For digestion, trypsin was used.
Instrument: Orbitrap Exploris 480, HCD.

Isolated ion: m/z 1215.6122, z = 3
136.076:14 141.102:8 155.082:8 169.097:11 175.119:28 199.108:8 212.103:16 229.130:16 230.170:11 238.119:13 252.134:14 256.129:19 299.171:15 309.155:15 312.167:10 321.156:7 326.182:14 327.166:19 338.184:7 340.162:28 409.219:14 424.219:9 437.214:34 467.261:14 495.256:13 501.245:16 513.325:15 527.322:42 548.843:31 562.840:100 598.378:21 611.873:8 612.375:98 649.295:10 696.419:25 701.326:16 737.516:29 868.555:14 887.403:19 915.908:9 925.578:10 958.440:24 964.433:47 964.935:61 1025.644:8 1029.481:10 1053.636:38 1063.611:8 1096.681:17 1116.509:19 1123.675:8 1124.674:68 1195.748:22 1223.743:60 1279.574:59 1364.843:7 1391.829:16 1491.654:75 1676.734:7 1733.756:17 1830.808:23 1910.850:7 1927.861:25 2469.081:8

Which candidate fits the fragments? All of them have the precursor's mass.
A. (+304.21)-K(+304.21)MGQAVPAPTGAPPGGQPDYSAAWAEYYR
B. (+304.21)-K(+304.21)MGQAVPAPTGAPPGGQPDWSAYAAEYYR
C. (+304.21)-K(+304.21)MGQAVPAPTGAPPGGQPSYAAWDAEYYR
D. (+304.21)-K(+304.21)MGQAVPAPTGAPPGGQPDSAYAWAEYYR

A, which is (+304.21)-K(+304.21)MGQAVPAPTGAPPGGQPDYSAAWAEYYR. Looking at matched b and y ions, we get 27 for A, 23 for B, 22 for C and 25 for D.

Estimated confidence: very high, 99%
Peaks accounted for: [(562.840, "b5^2"), (612.375, "b6^2"), (1491.654, "y12"), (1124.674, "b5"), (964.935, "y17^2 M+1"), (1223.743, "b6"), (1279.574, "y10"), (964.433, "y17^2"), (527.322, "b4^2"), (1053.636, "b4"), (437.214, "internal-PPGGQ"), (737.516, "b1"), (175.119, "y1"), (340.162, "internal-PGGQ"), (1927.861, "y17"), (696.419, "b8^2"), (958.440, "y7"), (1830.808, "y16"), (1195.748, "a6"), (1116.509, "y9"), (887.403, "y6"), (256.129, "internal-PTG"), (327.166, "internal-APTG"), (1096.681, "a5"), (1733.756, "y15"), (1391.829, "b8"), (501.245, "y3"), (701.326, "y5"), (212.103, "internal-PGG"), (299.171, "internal-QAV"), (309.155, "internal-PPGG"), (136.076, "imm Y"), (868.555, "b2"), (252.134, "internal-PPG"), (495.256, "internal-PAPTGA"), (238.119, "internal-PTG-H2O"), (169.097, "internal-PA"), (1029.481, "y8"), (925.578, "b3"), (424.219, "internal-PAPTG"), (915.908, "y16^2"), (1025.644, "a4"), (155.082, "internal-PG"), (141.102, "internal-PA-CO"), (199.108, "internal-PT"), (1676.734, "y14"), (321.156, "y2-NH3"), (338.184, "y2"), (1910.850, "y17-NH3")]